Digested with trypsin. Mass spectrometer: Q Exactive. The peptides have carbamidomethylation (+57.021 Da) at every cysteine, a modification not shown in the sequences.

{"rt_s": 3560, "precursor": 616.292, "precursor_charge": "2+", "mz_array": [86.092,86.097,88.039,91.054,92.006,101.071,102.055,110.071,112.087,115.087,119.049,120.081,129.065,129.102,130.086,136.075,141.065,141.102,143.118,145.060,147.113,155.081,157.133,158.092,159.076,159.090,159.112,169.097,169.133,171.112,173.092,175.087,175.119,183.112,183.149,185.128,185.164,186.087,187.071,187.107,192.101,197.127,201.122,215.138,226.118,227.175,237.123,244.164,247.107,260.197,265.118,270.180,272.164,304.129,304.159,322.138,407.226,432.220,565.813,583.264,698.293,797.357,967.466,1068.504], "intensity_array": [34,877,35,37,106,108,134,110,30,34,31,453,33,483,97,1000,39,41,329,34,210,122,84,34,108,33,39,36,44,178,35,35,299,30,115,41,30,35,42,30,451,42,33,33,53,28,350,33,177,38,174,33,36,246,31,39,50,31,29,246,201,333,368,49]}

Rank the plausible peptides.
YTGIVDCFTR [99%]

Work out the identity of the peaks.
175.119 y1+ | 583.264 y4+ | 698.293 y5+ | 797.357 y6+ | 967.466 y8+ | 1068.504 y9+ | 265.118 b2+ | 322.138 b3+ | 158.092 y1-NH3+ | 247.107 b2-H2O+ | 304.129 b3-H2O+ | 237.123 a2+ | 141.065 internal-TG-H2O | 143.118 internal-GI-CO | 159.076 internal-TG | 171.112 internal-GI | 270.180 internal-GIV | 86.097 immonium L/I | 88.039 immonium D | 112.087 immonium R-NH3 | 120.081 immonium F | 136.075 immonium Y

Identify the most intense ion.
The identity of the m/z 136.075 peak is immonium Y: the immonium ion of tyrosine.

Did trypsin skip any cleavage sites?
No.

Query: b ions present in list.
b2 and b3.

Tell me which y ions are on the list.
y1, y4, y5, y6, y8 and y9.